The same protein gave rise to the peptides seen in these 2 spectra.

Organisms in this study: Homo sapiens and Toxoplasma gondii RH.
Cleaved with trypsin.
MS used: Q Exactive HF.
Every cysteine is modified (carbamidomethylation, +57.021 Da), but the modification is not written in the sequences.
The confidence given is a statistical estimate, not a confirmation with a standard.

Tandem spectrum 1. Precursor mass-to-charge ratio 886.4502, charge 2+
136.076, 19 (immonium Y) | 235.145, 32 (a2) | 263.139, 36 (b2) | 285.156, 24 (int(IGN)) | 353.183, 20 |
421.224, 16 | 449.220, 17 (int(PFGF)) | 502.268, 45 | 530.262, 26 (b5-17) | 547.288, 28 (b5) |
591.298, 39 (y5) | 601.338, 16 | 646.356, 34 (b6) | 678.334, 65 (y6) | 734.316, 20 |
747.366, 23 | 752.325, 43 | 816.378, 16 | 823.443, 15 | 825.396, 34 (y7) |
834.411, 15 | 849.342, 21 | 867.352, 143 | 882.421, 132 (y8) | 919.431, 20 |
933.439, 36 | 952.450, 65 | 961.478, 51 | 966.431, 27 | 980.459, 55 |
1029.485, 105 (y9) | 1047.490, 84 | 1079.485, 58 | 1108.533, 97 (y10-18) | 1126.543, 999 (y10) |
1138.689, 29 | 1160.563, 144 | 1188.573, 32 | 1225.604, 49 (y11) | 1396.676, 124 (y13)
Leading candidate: VYIGNVPFGFSSEDLK [confident]

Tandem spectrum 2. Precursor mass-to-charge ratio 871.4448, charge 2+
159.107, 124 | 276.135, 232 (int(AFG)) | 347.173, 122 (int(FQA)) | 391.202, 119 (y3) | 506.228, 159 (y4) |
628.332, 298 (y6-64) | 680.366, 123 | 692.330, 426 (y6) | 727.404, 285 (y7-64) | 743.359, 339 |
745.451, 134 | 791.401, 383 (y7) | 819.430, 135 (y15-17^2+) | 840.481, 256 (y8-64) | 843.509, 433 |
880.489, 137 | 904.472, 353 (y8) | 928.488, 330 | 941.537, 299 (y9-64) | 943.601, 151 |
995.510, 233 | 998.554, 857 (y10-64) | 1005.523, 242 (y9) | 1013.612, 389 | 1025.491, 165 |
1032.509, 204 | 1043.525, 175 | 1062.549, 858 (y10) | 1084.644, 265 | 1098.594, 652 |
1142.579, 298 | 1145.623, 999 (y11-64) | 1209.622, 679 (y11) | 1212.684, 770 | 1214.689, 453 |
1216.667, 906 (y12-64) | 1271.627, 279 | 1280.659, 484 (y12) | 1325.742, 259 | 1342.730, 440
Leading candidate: SVFQAFGTIVSVDM(ox)PK [confident]

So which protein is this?
RNA recognition motif-containing protein (BN1205_046590, B9PUI6, Toxoplasma gondii).

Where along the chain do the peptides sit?
SVFQAFGTIVSVDMPK (93-108), VYIGNVPFGFSSEDLK (251-266).

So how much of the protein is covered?
32 of the 532 residues, or 6%.